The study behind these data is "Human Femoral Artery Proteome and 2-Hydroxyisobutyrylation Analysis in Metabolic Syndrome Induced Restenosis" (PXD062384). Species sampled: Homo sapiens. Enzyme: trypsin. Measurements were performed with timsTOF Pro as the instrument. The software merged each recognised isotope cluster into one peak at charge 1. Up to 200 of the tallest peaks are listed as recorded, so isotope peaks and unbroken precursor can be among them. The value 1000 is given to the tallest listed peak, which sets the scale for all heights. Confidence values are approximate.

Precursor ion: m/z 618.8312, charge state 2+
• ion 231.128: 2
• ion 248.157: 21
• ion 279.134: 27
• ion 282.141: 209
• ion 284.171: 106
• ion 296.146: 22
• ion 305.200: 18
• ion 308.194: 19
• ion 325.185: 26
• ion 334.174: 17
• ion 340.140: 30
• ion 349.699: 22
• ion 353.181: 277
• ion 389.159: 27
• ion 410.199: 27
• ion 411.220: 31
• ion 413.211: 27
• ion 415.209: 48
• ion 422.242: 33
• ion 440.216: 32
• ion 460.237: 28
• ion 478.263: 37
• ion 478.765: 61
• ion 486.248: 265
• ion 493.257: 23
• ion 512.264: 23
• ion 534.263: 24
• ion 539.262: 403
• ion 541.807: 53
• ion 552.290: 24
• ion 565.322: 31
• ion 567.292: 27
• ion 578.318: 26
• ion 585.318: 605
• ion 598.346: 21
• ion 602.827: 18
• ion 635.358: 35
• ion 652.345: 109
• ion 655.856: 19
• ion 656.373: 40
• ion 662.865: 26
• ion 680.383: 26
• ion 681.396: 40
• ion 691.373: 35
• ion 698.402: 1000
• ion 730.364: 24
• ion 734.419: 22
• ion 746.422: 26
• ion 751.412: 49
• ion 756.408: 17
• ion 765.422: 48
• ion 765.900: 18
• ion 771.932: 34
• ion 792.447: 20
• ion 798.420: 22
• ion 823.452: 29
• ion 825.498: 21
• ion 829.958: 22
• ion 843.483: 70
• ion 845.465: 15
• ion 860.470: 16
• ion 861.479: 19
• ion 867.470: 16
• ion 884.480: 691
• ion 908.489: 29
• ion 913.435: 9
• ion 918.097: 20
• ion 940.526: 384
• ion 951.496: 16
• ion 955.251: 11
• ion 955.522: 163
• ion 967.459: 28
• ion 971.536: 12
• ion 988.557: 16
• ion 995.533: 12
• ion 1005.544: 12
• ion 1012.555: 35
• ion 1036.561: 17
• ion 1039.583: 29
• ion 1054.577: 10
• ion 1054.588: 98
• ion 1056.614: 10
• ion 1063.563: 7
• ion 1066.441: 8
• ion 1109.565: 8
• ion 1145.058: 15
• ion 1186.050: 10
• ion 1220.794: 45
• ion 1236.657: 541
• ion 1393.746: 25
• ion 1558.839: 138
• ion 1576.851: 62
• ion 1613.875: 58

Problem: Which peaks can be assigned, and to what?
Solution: 284.171 = y2, 415.209 = y3, 486.248 = y4, 585.318 = y5, 698.402 = y6, 349.699 = y6++, 884.480 = y7, 955.522 = y8, 478.263 = y8++, 1054.588 = y9, 282.141 = b3, 353.181 = b4, 539.262 = b5, 652.345 = b6, 751.412 = b7, 325.185 = a4, 1236.657 = prec

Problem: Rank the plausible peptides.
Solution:
1. [-17.0265]-QAVAWLVAMHK (99%)

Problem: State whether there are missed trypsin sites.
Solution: No missed cleavages.